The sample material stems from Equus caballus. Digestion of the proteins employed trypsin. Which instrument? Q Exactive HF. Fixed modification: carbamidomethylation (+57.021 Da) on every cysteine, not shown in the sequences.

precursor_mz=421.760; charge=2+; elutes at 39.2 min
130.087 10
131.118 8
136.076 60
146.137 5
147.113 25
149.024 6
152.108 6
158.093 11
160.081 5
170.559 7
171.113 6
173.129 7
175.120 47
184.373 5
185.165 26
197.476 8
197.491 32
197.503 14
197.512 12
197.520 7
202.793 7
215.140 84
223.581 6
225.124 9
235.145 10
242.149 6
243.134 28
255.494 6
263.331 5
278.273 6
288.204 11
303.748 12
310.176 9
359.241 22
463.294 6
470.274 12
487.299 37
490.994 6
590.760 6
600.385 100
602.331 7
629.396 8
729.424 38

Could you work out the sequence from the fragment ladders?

The precursor has m/z 421.760 and charge 2+, which gives a neutral mass of 841.505 Da.

Here is the y series, read from the C-terminus and starting from water plus a proton (19.018):
y1 175.120: +156.102 = R
y2 288.204: +113.084 = L/I
y3 359.241: +71.037 = A
y4 487.299: +128.058 = Q
y5 600.385: +113.086 = L/I
y6 729.424: +129.039 = E
Intact peptide (MH+) less the final y ion: 113.09 = L/I

Answer: the peptide is LEIQALR, with calculated mass 841.502 Da. Telling L from I takes more than these masses.

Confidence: near certain, 99%
Fragment assignments: 158.093 y1-NH3, 175.120 y1, 215.140 a2, 225.124 b2-H2O, 242.149 internal IQ, 243.134 b2, 288.204 y2, 359.241 y3, 470.274 y4-NH3, 487.299 y4, 600.385 y5, 729.424 y6